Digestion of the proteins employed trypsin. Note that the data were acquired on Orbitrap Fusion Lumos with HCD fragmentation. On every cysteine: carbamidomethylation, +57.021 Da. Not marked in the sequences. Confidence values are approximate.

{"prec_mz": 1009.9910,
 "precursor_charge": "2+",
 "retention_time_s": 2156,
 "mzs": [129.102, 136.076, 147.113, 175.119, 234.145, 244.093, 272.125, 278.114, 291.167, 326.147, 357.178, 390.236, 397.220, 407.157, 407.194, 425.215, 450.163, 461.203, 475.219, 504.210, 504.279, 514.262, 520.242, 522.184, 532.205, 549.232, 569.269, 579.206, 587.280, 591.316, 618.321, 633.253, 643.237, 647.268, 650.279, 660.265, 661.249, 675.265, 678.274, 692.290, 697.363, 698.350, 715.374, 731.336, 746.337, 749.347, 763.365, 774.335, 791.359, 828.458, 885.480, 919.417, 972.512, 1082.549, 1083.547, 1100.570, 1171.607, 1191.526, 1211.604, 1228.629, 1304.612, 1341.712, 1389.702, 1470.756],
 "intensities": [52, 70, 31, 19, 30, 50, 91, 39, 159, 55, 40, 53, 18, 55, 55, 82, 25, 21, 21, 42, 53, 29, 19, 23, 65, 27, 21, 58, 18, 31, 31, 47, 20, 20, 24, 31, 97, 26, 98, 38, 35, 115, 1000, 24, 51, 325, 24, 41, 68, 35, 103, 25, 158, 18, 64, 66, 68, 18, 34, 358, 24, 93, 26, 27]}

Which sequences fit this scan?
1) VGDYNEIGAQSGIPNNVGSK, confident, 99%

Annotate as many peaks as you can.
147.113 = y1, 234.145 = y2, 291.167 = y3, 390.236 = y4, 504.279 = y5, 618.321 = y6, 715.374 = y7, 828.458 = y8, 885.480 = y9, 972.512 = y10, 1100.570 = y11, 1171.607 = y12, 1228.629 = y13, 1341.712 = y14, 1470.756 = y15, 272.125 = b3, 549.232 = b5, 678.274 = b6, 791.359 = b7, 919.417 = b9, 1191.526 = b12, 1304.612 = b13, 697.363 = y7-H2O, 698.350 = y7-NH3, 1083.547 = y11-NH3, 1211.604 = y13-NH3, 532.205 = b5-NH3, 660.265 = b6-H2O, 661.249 = b6-NH3, 774.335 = b7-NH3, 129.102 = a2, 650.279 = a6, 763.365 = a7, 244.093 = int(NE), 278.114 = int(YN), 326.147 = int(PNN), 357.178 = int(NEI), 407.157 = int(YNE), 425.215 = int(PNNV), 450.163 = int(GDYN), 520.242 = int(YNEI), 522.184 = int(DYNE), 569.269 = int(PNNVGS), 136.076 = imm(Y)

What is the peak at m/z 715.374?
Ion y7 is the peak at m/z 715.374: the last 7 residues (PNNVGSK), charge 1+.

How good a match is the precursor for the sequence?
From the calculated m/z, 1009.9925, an error of -1.5 ppm follows.